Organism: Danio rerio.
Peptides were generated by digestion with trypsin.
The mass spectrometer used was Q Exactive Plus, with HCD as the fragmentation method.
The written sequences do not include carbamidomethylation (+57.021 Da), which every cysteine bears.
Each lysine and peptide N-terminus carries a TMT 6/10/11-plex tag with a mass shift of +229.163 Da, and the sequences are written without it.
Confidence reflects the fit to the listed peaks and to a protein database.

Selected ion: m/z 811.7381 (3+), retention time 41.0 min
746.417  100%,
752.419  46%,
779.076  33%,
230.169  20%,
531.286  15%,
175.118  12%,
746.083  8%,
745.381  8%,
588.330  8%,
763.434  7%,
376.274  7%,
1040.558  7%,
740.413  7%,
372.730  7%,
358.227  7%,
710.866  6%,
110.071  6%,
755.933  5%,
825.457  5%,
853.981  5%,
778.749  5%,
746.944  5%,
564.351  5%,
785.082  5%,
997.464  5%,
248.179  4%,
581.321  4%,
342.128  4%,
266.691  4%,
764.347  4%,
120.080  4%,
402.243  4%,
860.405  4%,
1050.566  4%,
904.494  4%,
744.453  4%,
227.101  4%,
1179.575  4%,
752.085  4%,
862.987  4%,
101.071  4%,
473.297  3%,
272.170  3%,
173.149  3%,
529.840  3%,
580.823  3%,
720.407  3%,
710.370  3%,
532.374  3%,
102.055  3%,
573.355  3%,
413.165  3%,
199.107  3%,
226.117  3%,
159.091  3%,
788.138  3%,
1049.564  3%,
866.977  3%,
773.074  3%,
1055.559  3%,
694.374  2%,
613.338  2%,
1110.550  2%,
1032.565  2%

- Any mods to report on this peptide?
  Yes, it carries phosphorylation on T3 and phosphorylation on S6.

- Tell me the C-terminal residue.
  Arginine [R].

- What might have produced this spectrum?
  * QFT[+79.9663]KIS[+79.9663]LHDVDENIR: 0.99

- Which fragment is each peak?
  101.071 → immonium Q
102.055 → immonium E
110.071 → immonium H
120.080 → immonium F
175.118 → y1
230.169 → intact tag
358.227 → b1
402.243 → y3
473.297 → b4-H3PO4²⁺
529.840 → b5-H3PO4²⁺
531.286 → y4
588.330 → b3-H3PO4
613.338 → b6-H3PO4²⁺
745.381 → y6
779.076 → p-H3PO4³⁺
825.457 → y12-H3PO4²⁺
860.405 → y7
997.464 → y8
1110.550 → y9
1179.575 → y10-H3PO4

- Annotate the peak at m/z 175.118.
  The ion y1 gives the peak at m/z 175.118; it corresponds to the last residue (R), charge 1+.